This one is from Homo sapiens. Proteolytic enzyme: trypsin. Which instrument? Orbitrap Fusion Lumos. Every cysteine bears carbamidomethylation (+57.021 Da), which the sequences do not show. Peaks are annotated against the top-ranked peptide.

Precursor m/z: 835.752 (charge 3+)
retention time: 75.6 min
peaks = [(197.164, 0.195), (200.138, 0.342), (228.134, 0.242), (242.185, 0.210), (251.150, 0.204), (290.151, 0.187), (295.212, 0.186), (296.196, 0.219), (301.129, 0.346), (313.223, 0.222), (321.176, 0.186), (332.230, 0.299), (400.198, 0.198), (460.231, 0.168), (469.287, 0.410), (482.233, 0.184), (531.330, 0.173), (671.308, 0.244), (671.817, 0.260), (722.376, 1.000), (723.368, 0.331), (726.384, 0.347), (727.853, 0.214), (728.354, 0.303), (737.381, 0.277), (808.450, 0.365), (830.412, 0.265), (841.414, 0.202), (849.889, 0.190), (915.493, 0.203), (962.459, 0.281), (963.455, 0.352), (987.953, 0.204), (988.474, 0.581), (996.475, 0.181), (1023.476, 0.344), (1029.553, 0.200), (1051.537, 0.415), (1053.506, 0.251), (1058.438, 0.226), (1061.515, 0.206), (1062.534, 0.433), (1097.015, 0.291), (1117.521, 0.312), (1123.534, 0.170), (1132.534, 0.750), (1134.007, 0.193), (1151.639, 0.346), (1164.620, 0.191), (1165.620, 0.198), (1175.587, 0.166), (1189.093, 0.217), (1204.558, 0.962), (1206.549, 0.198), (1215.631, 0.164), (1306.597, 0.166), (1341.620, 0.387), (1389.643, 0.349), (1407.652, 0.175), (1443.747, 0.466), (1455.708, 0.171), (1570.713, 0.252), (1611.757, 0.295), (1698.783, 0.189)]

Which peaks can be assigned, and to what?
b(2) (242.185); internal LH (251.150); internal AFA (290.151); b(3)-18 (295.212); b(3)-17 (296.196); b(3) (313.223); y(3) (332.230); y(4) (469.287); b(5) (531.330); y(11)^2+ (671.308); y(6) (726.384); y(12)^2+ (727.853); y(12)^2+ M+1 (728.354); y(7) (841.414); y(14)^2+ (849.889); y(16)^2+ (987.953); y(8) (988.474); y(17)^2+ (1023.476); b(9) (1051.537); y(18)^2+ (1097.015); y(9) (1117.521); y(19)-18^2+ (1123.534); y(19)^2+ (1132.534); b(10) (1164.620); b(10) M+1 (1165.620); y(20)^2+ (1189.093); y(10) (1204.558); y(11) (1341.620); y(14) (1698.783)

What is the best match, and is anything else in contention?
KLAFAYLEDLHSEFDEQHGKK
Match probability: 99%
Other contenders: none

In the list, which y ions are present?
y3, y4, y6, y7, y8, y9, y10, y11, y12, y14, y16, y17, y18, y19 and y20.